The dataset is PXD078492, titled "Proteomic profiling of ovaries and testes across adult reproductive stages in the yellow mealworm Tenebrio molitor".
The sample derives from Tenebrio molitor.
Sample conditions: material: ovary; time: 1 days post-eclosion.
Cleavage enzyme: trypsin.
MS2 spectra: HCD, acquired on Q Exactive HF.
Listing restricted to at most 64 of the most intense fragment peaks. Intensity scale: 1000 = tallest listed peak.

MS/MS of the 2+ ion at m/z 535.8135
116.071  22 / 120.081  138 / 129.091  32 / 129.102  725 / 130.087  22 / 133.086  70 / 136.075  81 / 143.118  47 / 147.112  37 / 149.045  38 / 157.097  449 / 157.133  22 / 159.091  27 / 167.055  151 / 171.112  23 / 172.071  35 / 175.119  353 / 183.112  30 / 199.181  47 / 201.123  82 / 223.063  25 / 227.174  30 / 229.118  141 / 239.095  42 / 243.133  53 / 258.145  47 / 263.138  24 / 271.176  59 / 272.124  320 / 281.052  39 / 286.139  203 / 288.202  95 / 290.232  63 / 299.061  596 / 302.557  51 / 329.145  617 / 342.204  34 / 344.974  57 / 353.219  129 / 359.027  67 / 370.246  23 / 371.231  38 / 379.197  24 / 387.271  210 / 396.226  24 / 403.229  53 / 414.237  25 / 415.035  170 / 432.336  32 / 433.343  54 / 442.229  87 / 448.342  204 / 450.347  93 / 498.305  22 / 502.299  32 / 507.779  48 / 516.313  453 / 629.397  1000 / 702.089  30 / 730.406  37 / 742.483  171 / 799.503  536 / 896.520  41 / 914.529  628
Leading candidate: (carb)-LDGLLEVIR
Confidence: probable, 90%
Alternatives: none close
Modified residues: carbamylation on the N-terminus
Molecular formula: C47H83N13O15
Error: -0.7 ppm
Matched intensity: 70%
Backbone bonds with an ion: 8 of 8
Ions assigned: 629.397 [y5]; 129.102 [a1]; 914.529 [y8]; 329.145 [b3]; 799.503 [y7]; 516.313 [y4]; 157.097 [b1]; 175.119 [y1]; 272.124 [b2]; 387.271 [y3]; 286.139 [internal DGL]; 742.483 [y6]; 229.118 [internal EV]; 288.202 [y2]; 442.229 [b4]; 201.123 [internal EV-CO]; 271.176 [y2-NH3]; 243.133 [internal LE]; 143.118 [internal GL-CO]; 199.181 [internal LL-CO]; 342.204 [internal LEV]; 227.174 [internal LL]; 414.237 [a4]; 370.246 [y3-NH3]; 171.112 [internal GL]; 498.305 [y4-H2O]